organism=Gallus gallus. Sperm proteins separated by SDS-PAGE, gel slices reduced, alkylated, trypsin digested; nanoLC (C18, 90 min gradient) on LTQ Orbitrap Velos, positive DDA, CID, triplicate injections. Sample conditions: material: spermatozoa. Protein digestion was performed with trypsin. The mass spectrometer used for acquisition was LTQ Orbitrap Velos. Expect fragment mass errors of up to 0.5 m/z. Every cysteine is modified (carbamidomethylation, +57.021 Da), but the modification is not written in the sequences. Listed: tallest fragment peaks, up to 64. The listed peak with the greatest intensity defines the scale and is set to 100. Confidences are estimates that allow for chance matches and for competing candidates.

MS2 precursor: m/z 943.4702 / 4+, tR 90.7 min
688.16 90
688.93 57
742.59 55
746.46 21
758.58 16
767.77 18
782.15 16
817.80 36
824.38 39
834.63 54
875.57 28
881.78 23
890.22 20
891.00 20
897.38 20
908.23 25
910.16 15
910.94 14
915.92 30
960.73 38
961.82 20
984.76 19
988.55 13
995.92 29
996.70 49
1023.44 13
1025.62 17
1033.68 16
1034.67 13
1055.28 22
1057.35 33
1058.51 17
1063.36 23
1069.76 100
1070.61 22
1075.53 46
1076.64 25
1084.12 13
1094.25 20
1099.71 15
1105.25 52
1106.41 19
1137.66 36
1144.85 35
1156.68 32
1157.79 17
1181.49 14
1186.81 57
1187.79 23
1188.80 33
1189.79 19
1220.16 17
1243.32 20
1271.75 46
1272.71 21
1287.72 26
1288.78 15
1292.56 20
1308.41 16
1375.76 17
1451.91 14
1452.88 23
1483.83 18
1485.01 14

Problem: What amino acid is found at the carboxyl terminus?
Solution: It is lysine (K).

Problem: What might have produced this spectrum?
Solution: ITFCSVIHVVDKYAFAASDYPVVLSLENHCSTK [99%]

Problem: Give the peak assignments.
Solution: y6 = 746.46 | y7 = 875.57 | y8 = 988.55 | y9 = 1075.53 | y10 = 1188.80 | y11 = 1287.72 | y13 = 1483.83 | y13^2 = 742.59 | y17^2 = 960.73 | y19^2 = 1069.76 | y20^2 = 1105.25 | y21^2 = 1186.81 | y23^2 = 1308.41 | y30^3 = 1137.66 | b10 = 1156.68 | b11 = 1271.75 | b13^2 = 782.15 | b14^2 = 817.80 | b15^2 = 891.00 | b19^2 = 1063.36 | b20^2 = 1144.85 | b23^2 = 1292.56 | y9 iso1 = 1076.64 | b10 iso1 = 1157.79 | y10 iso1 = 1189.79 | b11 iso1 = 1272.71 | y11 iso1 = 1288.78 | y13 iso1 = 1485.01

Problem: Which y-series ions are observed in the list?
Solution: y6, y7, y8, y9, y10, y11, y13, y17, y19, y20, y21, y23 and y30.

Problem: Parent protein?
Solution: 1-phosphatidylinositol 4,5-bisphosphate phosphodiesterase zeta-1 (PLCZ1, Q2VRL0), residues 225 to 257.

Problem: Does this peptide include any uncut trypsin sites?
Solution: Count: 1. Location: after K12.

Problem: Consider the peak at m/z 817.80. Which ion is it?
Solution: At m/z 817.80 the ion is b14^2, which denotes the first 14 residues (ITFCSVIHVVDKYA), charge 2+.